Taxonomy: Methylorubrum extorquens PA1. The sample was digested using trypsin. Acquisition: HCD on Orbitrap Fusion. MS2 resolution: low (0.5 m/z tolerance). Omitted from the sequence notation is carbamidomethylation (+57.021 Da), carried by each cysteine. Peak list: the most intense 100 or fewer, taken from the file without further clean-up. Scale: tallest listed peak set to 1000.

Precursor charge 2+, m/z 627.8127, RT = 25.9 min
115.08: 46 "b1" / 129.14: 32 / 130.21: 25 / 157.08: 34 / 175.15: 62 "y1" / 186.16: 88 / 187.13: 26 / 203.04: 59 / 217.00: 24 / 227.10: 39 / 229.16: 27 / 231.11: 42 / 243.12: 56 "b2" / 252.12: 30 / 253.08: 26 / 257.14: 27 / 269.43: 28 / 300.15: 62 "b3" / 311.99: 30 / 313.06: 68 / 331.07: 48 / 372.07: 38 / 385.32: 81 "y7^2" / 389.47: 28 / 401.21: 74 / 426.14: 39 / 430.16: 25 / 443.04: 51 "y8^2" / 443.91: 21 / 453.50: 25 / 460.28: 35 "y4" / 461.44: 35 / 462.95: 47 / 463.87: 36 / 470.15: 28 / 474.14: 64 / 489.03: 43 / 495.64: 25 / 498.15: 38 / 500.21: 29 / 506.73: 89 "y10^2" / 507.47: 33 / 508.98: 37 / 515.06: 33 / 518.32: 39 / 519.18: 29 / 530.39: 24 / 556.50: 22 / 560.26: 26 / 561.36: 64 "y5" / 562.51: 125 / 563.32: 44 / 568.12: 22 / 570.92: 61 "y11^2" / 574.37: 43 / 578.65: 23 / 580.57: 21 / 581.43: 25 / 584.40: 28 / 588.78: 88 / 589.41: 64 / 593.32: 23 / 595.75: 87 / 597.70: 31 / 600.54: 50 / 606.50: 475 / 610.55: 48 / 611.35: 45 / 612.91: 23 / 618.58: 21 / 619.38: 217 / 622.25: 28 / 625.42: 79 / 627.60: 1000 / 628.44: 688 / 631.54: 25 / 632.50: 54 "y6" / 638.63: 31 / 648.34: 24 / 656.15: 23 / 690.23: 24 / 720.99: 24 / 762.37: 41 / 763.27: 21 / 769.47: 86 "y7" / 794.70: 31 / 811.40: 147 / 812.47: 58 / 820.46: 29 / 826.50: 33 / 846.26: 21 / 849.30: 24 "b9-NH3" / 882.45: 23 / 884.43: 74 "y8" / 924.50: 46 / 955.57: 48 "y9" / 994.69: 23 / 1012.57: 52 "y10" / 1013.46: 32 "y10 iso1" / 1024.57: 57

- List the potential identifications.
  (carb)-AQGADHATALTR
ID confidence: good

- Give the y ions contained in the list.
  y1, y4, y5, y6, y7, y8, y9, y10 and y11.

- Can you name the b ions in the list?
  b1, b2 and b3.